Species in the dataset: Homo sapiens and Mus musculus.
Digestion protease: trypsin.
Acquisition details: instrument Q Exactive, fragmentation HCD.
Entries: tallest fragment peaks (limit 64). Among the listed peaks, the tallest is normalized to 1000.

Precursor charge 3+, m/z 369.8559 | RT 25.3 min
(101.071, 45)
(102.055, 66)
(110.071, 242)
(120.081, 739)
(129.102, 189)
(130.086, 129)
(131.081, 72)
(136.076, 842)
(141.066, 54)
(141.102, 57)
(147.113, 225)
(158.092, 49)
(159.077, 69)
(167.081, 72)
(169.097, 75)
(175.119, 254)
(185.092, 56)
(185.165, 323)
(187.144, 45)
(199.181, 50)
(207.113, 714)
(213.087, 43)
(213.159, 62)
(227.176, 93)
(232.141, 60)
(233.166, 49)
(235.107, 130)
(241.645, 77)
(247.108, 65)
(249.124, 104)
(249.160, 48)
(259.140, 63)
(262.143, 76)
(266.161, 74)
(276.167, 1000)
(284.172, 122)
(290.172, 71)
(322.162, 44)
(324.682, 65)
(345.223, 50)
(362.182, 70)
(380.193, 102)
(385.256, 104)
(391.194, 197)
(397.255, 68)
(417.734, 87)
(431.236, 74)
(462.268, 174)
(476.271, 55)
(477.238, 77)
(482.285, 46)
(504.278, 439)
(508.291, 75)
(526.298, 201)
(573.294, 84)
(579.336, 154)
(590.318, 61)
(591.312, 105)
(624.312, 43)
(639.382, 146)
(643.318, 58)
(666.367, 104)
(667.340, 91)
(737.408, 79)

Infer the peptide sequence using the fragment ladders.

A precursor at m/z 369.8559 with charge 3+ means a neutral mass of 1106.546 Da.

y ladder, read from the C-terminal end, beginning with water plus a proton (19.018):
y1 175.119: +156.101 = R
y2 232.141: +57.022 = G
y3 345.223: +113.082 = L/I
y4 482.285: +137.062 = H
y5 579.336: +97.051 = P
y6 666.367: +87.031 = S
y7 737.408: +71.041 = A
Remaining mass between the last y ion and MH+: 370.15 = unidentified residues

Partial sequence: <370.15>ASPHLGR. Mass does not tell L from I, so L stands for either.

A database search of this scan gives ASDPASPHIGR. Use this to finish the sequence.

- ASDP: calculated 370.149, observed 370.15
Total: 1106.547 Da calculated, 1106.546 Da from the precursor.

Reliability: 99%
Annotated peaks:
y1: 175.12
y2: 232.14
y3: 345.22
y4: 482.29
y4^2: 241.65
y5: 579.34
y5^2: 290.17
y6: 666.37
y7: 737.41
y8^2: 417.73
b2: 159.08
y1-NH3: 158.09
y6-H2O^2: 324.68
b2-H2O: 141.07
a2: 131.08
Imm-H: 110.07